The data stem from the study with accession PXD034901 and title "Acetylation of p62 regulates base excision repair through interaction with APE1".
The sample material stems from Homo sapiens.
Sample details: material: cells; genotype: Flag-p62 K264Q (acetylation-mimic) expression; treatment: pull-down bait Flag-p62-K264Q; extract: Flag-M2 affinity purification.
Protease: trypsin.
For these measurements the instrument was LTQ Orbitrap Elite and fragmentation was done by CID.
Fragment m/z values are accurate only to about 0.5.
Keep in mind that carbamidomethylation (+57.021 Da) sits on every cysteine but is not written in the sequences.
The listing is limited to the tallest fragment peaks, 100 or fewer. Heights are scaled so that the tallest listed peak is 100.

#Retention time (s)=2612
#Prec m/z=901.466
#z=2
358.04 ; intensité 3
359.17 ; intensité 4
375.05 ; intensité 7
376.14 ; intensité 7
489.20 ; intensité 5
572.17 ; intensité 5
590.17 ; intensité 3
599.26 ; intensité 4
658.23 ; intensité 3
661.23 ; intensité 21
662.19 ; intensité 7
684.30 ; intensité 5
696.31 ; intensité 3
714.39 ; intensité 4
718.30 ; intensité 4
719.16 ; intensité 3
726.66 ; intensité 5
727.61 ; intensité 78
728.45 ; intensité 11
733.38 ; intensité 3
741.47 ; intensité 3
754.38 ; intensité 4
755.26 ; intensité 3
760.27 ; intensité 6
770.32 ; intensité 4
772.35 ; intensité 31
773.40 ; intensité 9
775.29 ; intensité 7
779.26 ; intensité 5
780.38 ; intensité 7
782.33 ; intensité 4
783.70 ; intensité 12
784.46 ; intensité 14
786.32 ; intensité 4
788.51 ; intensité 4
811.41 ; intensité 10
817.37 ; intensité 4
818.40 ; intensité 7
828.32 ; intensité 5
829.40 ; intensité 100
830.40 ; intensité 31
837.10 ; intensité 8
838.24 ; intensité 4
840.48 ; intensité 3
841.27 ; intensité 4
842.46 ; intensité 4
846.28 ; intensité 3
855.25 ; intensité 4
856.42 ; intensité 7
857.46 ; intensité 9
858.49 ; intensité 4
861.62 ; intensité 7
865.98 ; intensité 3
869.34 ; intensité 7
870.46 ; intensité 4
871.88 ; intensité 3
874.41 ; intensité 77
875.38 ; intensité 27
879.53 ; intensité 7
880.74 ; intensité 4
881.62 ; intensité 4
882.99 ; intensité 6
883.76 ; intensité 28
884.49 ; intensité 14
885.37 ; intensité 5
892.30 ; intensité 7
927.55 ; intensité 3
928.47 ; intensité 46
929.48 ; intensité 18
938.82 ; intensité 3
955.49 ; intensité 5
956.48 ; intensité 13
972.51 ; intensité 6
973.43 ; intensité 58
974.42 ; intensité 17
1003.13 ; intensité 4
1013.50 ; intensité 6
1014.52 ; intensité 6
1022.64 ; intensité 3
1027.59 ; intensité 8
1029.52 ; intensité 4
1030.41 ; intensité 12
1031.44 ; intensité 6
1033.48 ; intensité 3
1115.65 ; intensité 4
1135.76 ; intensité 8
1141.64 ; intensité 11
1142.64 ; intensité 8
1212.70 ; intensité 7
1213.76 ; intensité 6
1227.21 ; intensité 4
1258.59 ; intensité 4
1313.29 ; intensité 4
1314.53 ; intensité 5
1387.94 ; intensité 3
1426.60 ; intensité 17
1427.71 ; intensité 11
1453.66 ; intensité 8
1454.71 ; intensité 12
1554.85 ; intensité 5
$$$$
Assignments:
y3+ +QTK: 376.14
y4+ +I: 489.20
y6+ +PW: 772.35
y7+ +G: 829.40
y8+ +V: 928.47
y9+ +V: 1027.59
y10+ +N: 1141.64
y11+ +A: 1212.70
y13+ +SQ: 1427.71
b3+ +[+27.9949]-QFA: 375.05
b5+ +SQ: 590.17
b6+ +A: 661.23
b7+ +N: 775.29
b8+ +V: 874.41
b9+ +V: 973.43
b10+ +G: 1030.41
b13+ +PWI: 1426.60
b14+ +Q: 1554.85
y3-NH3+: 359.17
y6-H2O+: 754.38
y7-H2O+: 811.41
b3-NH3+: 358.04
b5-H2O+: 572.17
b8-H2O+: 856.42
b9-H2O+: 955.49
b9-NH3+: 956.48
b10-NH3+: 1013.50
b6+ 13C: 662.19
y6+ 13C: 773.40
y7+ 13C: 830.40
b8+ 13C: 875.38
y8+ 13C: 929.48
b9+ 13C: 974.42
b10+ 13C: 1031.44
y10+ 13C: 1142.64
y11+ 13C: 1213.76
Proposed sequence: [+27.9949]-QFASQANVVGPWIQTK
Assignment confidence: highly likely, 90%
Calculated mass: 1800.9159 Da; Bond coverage: 10 of 15; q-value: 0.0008; Protein: Alpha-actinin-4 (ACTN4, O43707); Position in protein: 653-668; Protein's organism: Homo sapiens; Residues the ladder does not order: Q1-A3, S4-Q5, P11-W12, T15-K16